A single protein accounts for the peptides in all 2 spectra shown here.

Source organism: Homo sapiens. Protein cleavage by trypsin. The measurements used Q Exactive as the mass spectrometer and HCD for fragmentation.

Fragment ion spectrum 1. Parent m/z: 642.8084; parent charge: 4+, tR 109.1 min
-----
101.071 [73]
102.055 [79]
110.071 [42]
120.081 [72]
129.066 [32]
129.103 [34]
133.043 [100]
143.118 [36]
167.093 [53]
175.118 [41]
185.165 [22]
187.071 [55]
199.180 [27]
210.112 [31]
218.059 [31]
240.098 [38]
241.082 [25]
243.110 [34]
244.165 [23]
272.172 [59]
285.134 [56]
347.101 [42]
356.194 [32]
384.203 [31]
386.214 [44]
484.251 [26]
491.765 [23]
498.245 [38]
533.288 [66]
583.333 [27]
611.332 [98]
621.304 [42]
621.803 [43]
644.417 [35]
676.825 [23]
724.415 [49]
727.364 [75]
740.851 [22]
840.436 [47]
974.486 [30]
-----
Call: FHVNLLC(cam)GEEQGSDAALH(cam)FNPR (confidence 0.90)
Peak assignments:
imm(Q): 101.071
imm(E): 102.055
imm(H): 110.071
imm(F): 120.081
imm(C(cam)): 133.043
y(1): 175.118
internal-GE: 187.071
internal-C(cam)G: 218.059
y(2): 272.172
b(2): 285.134
internal-C(cam)GE: 347.101
b(3): 384.203
y(3): 386.214
y(8)++: 491.765
b(4): 498.245
y(4): 533.288
a(5): 583.333
b(5): 611.332
y(11)++: 621.304
y(11)++ iso1: 621.803
y(12)-NH3++: 676.825
b(6): 724.415
y(5): 727.364
y(13)-H2O++: 740.851

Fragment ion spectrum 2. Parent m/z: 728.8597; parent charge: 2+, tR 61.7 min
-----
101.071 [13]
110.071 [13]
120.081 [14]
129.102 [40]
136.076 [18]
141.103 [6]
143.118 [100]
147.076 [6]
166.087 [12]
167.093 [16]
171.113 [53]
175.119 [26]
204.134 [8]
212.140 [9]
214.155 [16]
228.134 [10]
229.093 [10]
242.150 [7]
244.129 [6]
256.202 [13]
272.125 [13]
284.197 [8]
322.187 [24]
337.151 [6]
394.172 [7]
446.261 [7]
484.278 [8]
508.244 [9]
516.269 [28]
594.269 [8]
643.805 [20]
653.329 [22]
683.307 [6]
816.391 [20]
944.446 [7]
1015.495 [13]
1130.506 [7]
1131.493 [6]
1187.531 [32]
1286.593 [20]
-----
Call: AVVGDAQYHH(cam)FR (confidence 0.85)
Peak assignments:
imm(Q): 101.071
imm(H): 110.071
imm(F): 120.081
imm(Y): 136.076
a(2): 143.118
b(2): 171.113
y(1): 175.119
internal-VGD: 272.125
y(2): 322.187
y(7)++: 508.244
y(3): 516.269
y(9)++: 594.269
y(10)++: 643.805
y(4): 653.329
y(5): 816.391
y(6): 944.446
y(7): 1015.495
y(8): 1130.506
y(9): 1187.531
y(10): 1286.593

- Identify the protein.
  Galectin-7 (LGALS7, P47929).

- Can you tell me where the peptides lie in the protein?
  FHVNLLCGEEQGSDAALHFNPR (33-54), AVVGDAQYHHFR (100-111).

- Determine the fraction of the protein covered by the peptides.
  Out of 136 residues, 34; that is 25%.